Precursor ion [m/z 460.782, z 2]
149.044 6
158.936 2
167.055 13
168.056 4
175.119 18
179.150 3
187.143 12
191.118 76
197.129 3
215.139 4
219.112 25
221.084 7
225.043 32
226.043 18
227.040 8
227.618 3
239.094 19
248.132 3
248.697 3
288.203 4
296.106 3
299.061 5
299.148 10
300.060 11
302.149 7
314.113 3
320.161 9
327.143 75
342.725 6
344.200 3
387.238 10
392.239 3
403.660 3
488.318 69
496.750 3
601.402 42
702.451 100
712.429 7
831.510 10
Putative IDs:
  AFTLSLLR, 0.99
PTMs: none | Theoretical neutral mass: 919.5491 Da | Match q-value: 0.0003 | Neutral mass: 919.549 Da
Marked peaks:
175.119: y1
187.143: TL-CO internal
191.118: a2
197.129: TL-H2O internal
215.139: TL internal
219.112: b2
288.203: y2
302.149: b3-H2O
320.161: b3
342.725: y6-H2O^2
488.318: y4
601.402: y5
702.451: y6
831.510: y7-H2O

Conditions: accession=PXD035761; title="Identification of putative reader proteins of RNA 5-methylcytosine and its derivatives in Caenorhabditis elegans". Source species: Caenorhabditis elegans. Protease for the digest: trypsin. Mass spectrometer: Q Exactive. Fragments with a clear isotope pattern were recalculated as singly charged ions.